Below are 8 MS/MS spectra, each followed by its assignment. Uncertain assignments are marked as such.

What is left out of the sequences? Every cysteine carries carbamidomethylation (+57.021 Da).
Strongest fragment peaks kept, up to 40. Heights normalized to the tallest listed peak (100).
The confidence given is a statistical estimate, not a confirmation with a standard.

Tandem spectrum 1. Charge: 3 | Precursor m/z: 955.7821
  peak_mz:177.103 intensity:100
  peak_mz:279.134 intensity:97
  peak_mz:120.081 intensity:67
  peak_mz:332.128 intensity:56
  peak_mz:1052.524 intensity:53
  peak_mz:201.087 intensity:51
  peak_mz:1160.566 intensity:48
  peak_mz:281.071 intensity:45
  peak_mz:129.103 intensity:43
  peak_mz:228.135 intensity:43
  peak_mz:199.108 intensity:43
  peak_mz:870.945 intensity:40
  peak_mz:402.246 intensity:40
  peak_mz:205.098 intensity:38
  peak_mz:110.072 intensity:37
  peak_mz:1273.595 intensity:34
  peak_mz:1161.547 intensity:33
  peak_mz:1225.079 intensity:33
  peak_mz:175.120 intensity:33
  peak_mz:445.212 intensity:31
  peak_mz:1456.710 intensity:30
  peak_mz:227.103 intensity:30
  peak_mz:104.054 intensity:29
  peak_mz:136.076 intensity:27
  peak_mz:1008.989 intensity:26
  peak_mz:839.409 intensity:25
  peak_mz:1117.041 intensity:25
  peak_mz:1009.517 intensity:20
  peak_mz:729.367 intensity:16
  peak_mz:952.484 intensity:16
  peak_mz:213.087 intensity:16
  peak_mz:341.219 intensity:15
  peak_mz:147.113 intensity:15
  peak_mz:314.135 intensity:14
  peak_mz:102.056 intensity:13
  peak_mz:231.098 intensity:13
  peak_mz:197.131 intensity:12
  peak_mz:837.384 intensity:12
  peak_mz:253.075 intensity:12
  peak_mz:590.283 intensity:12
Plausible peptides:
1. GFNPESESFEQRPPFYIGQHDVQR as its M+1 isotope, 70%
2. GFN(deam)PESESFEQRPPFYIGQHDVQR, 25%
A deamidated peptide is hard to tell from a heavier isotope of the unmodified one.
From protein: Protein arginine N-methyltransferase (pp-2, V5INM3)
Fragment assignments (first sequence): 102.056 E immonium, 110.072 H immonium, 120.081 F immonium, 136.076 Y immonium, 175.120 y1, 177.103 a2, 199.108 int(PE-CO), 205.098 b2, 227.103 int(PE), 228.135 int(VQ), 314.135 int(PES), 402.246 y3, 839.409 y7, 870.945 y14^2, 952.484 y8, 1008.989 y16^2, 1052.524 y17^2, 1117.041 y18^2, 1160.566 y19^2, 1225.079 y20^2, 1273.595 y21^2, 1456.710 y12

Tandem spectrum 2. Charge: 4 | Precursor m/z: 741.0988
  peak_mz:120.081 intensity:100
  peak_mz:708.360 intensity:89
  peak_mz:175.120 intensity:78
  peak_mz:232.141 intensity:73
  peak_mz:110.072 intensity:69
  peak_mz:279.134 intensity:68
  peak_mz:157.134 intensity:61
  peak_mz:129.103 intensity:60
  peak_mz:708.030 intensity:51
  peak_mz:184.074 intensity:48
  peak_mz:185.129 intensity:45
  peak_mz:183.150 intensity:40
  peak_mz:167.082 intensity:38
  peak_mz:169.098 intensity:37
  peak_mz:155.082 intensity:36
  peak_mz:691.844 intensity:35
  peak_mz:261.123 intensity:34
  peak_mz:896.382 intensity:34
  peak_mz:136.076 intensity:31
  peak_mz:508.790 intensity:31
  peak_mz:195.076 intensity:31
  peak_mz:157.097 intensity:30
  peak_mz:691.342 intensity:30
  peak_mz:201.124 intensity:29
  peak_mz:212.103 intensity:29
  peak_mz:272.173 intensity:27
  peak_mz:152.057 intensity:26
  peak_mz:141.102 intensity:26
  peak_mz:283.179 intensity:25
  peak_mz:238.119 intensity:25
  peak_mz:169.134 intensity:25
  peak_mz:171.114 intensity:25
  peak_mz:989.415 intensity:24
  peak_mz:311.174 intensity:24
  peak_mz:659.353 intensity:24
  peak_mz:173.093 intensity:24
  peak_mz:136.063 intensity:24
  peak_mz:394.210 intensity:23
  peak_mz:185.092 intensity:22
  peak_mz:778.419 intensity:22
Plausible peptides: unassigned

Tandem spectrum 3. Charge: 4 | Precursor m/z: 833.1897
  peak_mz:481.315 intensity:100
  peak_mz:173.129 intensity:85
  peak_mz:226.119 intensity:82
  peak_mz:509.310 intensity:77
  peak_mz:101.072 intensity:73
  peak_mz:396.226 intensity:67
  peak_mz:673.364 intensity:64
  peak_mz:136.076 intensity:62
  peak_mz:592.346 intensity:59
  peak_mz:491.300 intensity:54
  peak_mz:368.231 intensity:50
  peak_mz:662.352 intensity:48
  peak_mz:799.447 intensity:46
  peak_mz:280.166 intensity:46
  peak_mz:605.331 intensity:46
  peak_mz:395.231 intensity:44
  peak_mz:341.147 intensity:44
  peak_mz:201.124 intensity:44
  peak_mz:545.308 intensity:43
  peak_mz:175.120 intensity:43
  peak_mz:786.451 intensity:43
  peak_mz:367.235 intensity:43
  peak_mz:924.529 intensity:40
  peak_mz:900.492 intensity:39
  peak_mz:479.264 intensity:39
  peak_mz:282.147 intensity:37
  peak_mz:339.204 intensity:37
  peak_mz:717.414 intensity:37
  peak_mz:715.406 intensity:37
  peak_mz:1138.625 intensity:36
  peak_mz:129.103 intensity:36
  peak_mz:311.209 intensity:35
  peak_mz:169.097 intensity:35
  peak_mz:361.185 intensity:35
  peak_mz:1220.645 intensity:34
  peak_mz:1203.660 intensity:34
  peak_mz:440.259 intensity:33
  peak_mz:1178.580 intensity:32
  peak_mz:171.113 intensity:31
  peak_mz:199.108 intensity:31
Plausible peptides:
1. SLQPPSIPAPGQRPIFAPAPQDYNIQLAGER as its M+1 isotope, 70%
2. SLQPPSIPAPGQRPIFAPAPQ(deam)DYNIQLAGER, 5%
3. SLQ(deam)PPSIPAPGQRPIFAPAPQDYNIQLAGER, 5%
4. SLQPPSIPAPGQ(deam)RPIFAPAPQDYNIQLAGER, 5%
A deamidated peptide is hard to tell from a heavier isotope of the unmodified one.
From protein: RNA binding effector protein Scp160 (NCU03897, V5IM50)
Fragment assignments (first sequence): 101.072 Q immonium, 136.076 Y immonium, 173.129 a2, 175.120 y1, 201.124 b2, 226.119 int(APG), 282.147 int(PPS), 339.204 int(LQP), 341.147 int(PQD), 361.185 y3, 395.231 int(PPSI), 545.308 y5, 673.364 y6, 786.451 y7, 900.492 y8, 1178.580 y10

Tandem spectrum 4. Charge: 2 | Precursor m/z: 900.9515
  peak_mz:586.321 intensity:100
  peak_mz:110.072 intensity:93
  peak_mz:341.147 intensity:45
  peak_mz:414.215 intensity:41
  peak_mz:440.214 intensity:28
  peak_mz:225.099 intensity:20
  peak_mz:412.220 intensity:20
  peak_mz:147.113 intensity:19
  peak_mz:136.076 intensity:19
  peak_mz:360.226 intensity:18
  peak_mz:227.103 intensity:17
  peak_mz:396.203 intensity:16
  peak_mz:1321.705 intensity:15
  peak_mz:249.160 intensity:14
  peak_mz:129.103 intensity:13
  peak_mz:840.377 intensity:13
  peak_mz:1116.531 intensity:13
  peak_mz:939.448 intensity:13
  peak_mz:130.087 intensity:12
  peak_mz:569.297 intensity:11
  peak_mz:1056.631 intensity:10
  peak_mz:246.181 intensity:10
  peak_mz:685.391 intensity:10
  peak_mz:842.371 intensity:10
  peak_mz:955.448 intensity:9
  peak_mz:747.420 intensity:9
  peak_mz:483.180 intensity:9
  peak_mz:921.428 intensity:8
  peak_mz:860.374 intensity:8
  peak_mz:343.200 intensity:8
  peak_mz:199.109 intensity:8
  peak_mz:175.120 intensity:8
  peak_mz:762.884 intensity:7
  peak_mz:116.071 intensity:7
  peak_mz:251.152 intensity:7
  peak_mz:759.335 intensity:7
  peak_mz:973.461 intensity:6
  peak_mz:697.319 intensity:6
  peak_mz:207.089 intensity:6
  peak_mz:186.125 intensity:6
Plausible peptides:
1. YIHSEETLE(me)VPENVK, 90%
From protein: 60S ribosomal protein L9 (NCU02744, Q7SGA6)
Fragment assignments: 110.072 H immonium, 129.103 y1-H2O, 130.087 y1-NH3, 136.076 Y immonium, 147.113 y1, 199.109 int(PE-CO), 207.089 int(HS-H2O), 225.099 int(HS), 227.103 int(PE), 246.181 y2, 249.160 a2, 251.152 int(IH), 341.147 int(PEN), 343.200 y3-NH3, 360.226 y3, 396.203 b3-H2O, 414.215 b3, 440.214 int(VPEN), 569.297 y5-NH3, 586.321 y5, 685.391 y6, 759.335 b6, 762.884 y13^2, 842.371 b7-H2O, 860.374 b7, 955.448 b8-H2O, 973.461 b8, 1116.531 b9

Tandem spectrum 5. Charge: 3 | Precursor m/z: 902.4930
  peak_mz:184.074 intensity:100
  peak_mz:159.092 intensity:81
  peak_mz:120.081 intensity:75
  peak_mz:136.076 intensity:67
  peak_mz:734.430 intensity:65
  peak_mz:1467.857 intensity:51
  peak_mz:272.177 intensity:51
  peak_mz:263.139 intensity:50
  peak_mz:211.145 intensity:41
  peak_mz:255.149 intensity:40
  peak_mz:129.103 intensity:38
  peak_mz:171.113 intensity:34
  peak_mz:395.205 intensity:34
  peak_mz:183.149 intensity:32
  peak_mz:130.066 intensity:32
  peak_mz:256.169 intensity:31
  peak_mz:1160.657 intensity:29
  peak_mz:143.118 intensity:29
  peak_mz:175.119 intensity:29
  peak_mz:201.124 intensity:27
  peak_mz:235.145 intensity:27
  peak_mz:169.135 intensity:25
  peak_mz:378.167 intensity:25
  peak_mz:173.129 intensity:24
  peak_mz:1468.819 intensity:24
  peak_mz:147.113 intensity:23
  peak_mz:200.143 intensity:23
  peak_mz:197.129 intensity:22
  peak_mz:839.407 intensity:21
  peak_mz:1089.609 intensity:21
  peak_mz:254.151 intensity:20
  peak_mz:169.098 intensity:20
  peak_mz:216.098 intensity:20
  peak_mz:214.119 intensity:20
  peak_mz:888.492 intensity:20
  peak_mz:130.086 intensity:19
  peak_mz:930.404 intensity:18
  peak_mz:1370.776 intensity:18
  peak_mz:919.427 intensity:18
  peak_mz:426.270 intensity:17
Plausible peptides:
1. WLSFFNTEVLPPLAGWYRPLLGK as its M+1 isotope, 55%
2. something else, 45%
Fragment assignments: 120.081 F immonium, 129.103 y1-H2O, 130.086 y1-NH3, 136.076 Y immonium, 147.113 y1, 159.092 W immonium, 272.177 a2, 734.430 y13^2, 1089.609 y9, 1160.657 y10, 1370.776 y12, 1467.857 y13

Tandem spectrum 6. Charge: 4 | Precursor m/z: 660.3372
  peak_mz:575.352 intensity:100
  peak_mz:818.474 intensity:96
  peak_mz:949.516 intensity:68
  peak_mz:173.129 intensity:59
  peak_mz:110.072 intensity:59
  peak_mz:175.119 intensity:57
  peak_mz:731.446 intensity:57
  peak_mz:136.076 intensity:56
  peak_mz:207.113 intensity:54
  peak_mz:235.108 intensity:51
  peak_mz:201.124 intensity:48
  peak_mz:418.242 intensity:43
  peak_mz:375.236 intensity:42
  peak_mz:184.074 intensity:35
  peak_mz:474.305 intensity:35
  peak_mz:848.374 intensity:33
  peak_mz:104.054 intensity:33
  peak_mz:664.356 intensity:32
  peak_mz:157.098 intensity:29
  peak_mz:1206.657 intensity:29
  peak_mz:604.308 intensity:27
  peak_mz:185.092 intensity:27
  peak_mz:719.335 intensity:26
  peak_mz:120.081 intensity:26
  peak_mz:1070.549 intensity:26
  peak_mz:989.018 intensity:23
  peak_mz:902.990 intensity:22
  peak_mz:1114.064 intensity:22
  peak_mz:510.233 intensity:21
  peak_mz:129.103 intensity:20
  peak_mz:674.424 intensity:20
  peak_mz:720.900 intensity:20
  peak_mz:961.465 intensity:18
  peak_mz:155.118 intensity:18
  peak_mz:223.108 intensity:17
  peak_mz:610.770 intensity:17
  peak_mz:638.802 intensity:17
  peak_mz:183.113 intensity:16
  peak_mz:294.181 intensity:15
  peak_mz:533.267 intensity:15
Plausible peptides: unknown

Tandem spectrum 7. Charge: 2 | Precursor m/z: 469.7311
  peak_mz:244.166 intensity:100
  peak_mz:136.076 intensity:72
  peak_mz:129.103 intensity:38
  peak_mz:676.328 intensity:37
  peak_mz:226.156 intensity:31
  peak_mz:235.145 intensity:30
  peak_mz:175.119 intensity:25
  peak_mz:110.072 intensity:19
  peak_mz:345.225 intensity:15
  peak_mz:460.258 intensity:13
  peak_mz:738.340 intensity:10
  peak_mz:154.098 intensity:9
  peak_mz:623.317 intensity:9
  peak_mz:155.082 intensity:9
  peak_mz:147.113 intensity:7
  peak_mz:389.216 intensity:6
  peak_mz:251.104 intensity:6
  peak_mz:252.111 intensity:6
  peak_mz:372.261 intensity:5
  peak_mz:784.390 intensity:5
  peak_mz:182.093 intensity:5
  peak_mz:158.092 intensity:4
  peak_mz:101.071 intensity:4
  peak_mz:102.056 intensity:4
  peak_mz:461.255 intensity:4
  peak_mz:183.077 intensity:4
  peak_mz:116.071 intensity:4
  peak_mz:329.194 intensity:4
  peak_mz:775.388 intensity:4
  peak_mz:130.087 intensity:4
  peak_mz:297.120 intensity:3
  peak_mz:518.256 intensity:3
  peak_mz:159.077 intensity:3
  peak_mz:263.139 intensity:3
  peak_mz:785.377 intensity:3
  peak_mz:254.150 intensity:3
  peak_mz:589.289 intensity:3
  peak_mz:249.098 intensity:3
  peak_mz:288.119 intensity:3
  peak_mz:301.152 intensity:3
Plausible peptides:
1. YVSAEAE(me)R, 90%
From protein: Large ribosomal subunit protein uL15 (rpl-28, P08978)
Fragment assignments: 102.056 E immonium, 136.076 Y immonium, 158.092 y1-NH3, 175.119 y1, 235.145 a2, 263.139 b2, 288.119 int(SAE), 301.152 y2-NH3, 389.216 y3, 518.256 y4, 589.289 y5, 676.328 y6, 775.388 y7

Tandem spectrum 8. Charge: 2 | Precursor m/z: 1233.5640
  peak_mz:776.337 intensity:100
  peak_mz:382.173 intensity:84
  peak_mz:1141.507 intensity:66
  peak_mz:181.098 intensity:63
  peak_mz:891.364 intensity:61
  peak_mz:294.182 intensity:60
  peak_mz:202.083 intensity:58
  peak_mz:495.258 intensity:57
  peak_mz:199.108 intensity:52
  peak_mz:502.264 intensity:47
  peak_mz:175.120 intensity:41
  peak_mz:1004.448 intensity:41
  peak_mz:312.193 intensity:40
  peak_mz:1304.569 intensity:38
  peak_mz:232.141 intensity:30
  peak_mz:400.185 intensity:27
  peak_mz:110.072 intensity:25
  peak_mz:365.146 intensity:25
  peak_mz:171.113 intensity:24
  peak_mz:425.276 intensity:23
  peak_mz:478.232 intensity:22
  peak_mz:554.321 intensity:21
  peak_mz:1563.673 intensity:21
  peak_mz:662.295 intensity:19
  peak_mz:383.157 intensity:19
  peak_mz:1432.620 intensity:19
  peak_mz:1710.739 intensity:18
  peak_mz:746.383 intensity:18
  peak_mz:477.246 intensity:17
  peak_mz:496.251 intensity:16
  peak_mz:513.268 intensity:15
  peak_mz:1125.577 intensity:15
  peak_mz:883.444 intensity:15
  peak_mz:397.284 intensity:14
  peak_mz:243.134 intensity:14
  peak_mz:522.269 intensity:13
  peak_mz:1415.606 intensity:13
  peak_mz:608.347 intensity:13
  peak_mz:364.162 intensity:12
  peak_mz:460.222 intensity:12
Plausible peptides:
1. SNPTLLEFMQYHIDNCPTER as its M+1 isotope, 99%
From protein: Fatty acid synthase subunit alpha (cel-1, V5IMT9)
Fragment assignments: 110.072 H immonium, 171.113 int(PT-CO), 175.120 y1, 181.098 int(PT-H2O), 199.108 int(PT), 202.083 b2, 243.134 int(LE), 294.182 int(PTL-H2O), 312.193 int(PTL), 382.173 b4-H2O, 383.157 b4-NH3, 400.185 b4, 425.276 int(PTLL), 495.258 b5-H2O, 502.264 y4, 513.268 b5, 554.321 int(PTLLE), 608.347 b6-H2O, 662.295 y5, 776.337 y6, 891.364 y7, 1004.448 y8, 1141.507 y9, 1304.569 y10, 1415.606 y11-NH3, 1432.620 y11, 1563.673 y12, 1710.739 y13

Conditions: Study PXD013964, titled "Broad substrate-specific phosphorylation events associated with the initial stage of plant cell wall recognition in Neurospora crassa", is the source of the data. In terms of species, the sample is from Neurospora crassa. The digest was prepared with trypsin. The spectra were recorded on Q Exactive.